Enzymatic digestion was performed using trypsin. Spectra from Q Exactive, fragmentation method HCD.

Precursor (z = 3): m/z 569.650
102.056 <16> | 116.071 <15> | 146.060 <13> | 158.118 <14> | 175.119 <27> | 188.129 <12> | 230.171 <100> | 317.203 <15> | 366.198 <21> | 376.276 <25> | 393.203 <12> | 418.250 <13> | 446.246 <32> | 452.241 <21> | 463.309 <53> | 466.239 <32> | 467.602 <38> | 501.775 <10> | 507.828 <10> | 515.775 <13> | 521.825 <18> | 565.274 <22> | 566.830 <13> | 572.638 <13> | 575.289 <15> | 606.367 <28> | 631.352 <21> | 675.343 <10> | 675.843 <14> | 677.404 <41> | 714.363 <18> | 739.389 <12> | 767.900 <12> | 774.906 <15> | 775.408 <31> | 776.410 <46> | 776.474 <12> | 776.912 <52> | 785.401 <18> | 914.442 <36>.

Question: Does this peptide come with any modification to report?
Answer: Yep: a TMT 6/10/11-plex tag on the N-terminus, methylation on E9 and a TMT 6/10/11-plex tag on K11.

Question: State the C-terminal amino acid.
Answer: Lysine, written K.

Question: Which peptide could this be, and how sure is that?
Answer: (tmt)-SEERAEVAE(me)SK(tmt)
Match confidence: 90%

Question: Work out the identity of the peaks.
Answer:
mz,ion
376.276,y1+ +K(tmt)
463.309,y2+ +S
606.367,y3+ +E(me)
677.404,y4+ +A
776.474,y5+ +V
566.830,y8++ +RAE
631.352,y9++ +E
317.203,b1+ +(tmt)-S
446.246,b2+ +E
575.289,b3+ +E
366.198,b4++ +R
466.239,b6++ +AE
515.775,b7++ +V
714.363,b4-NH3+
785.401,b5-NH3+
393.203,b5-NH3++
914.442,b6-NH3+
418.250,a2+
102.056,E immonium
230.171,intact tag

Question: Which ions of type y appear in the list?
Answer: y1, y2, y3, y4, y5, y8 and y9.

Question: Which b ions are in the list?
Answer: b1, b2, b3, b4, b6 and b7.

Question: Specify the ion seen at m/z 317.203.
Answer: The m/z 317.203 peak is b1+, meaning the first residue (S), charge 1+.

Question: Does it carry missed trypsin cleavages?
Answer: 1, after R4.